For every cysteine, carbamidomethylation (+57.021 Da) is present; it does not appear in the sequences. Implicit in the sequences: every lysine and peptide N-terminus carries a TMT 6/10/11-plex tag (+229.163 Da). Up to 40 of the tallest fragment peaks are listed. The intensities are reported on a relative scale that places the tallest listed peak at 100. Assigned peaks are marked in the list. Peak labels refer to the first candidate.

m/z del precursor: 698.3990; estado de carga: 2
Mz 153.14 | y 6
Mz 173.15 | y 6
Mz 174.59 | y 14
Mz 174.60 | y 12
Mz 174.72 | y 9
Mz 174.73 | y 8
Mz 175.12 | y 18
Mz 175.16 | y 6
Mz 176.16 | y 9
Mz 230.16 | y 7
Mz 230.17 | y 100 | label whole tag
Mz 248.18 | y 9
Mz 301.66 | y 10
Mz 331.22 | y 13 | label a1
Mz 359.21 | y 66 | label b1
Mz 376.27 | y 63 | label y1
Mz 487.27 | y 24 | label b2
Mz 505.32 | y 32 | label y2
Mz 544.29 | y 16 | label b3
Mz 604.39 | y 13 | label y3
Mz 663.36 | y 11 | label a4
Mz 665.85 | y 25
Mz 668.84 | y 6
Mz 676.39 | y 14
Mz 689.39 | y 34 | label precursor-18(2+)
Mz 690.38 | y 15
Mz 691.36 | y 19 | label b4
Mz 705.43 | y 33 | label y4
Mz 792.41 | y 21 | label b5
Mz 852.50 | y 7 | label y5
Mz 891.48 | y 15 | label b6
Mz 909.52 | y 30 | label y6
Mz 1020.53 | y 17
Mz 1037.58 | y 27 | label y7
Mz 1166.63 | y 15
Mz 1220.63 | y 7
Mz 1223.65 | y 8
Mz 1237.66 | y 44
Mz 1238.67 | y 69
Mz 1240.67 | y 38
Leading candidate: EQGFTVEK
Confidence: 99%
Next best: n/a
Chemical formula: C57[13C]8H104N12[15N]2O19
Calculated mass: 1394.7811 Da
Mass error: +1.7 ppm
Share of listed intensity explained: 58%
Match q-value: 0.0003
Protein: Methionine biosynthesis protein MetW (metW, A0ABX6NGH1)
Position in protein: 158-165
Species: Oceanidesulfovibrio marinus
Measured neutral mass: 1394.783 Da
Order not fixed by the main ion series: none

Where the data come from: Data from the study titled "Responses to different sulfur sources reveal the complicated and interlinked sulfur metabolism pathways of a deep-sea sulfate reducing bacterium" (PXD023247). Material from Oceanidesulfovibrio marinus was analysed. Sample conditions: run type: fraction series; strain: CS1; material: cells. Proteins were cut into peptides with trypsin. Fragment spectra were generated by HCD and measured on Q Exactive Plus.